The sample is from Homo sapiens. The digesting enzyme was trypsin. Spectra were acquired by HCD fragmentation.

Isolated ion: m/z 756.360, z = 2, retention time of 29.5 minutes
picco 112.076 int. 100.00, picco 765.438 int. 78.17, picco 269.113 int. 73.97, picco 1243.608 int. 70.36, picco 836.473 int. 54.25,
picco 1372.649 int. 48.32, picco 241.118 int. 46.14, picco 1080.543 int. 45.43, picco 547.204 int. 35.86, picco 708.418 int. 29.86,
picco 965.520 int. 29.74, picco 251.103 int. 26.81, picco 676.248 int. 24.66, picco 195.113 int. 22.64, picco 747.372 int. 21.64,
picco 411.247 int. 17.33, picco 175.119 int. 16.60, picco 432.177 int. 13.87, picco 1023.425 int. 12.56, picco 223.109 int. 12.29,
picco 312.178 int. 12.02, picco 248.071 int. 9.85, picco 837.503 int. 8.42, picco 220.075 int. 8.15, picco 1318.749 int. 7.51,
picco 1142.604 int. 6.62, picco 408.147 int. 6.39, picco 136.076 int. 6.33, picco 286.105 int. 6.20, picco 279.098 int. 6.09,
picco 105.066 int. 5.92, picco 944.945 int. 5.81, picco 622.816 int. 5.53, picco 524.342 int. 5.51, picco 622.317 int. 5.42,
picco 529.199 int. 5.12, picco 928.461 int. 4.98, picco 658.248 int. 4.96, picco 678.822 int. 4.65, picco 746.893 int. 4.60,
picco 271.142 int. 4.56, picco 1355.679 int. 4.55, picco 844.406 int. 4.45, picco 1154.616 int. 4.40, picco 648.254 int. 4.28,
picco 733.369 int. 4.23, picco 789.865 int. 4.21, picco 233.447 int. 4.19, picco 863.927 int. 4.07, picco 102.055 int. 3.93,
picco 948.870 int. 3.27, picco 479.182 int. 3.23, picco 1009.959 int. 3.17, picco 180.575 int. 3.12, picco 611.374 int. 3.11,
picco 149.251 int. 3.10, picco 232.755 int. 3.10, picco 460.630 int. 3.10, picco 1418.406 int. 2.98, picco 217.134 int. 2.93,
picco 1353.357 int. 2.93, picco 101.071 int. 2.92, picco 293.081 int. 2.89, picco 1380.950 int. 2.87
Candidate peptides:
1. (+42.01)-PEYDEAGPSIVHR	high, 99%
Theoretical neutral mass: 1510.7052 Da
Source protein: Actin, gamma-enteric smooth muscle (ACTG2, P63267)
Organism: Homo sapiens
Neutral mass: 1510.705 Da
Stretches of unproven order: P8-I10
Explained peaks: 175.119 y1+; 312.178 y2+; 411.247 y3+; 708.418 y6+; 765.438 y7+; 836.473 y8+; 965.520 y9+; 1080.543 y10+; 1243.608 y11+; 1372.649 y12+; 269.113 b2+; 432.177 b3+; 547.204 b4+; 676.248 b5+; 251.103 b2-H2O+; 529.199 b4-H2O+; 112.076 a1+; 241.118 a2+; 648.254 a5+; 279.098 internal YD; 102.055 imm. E; 136.076 imm. Y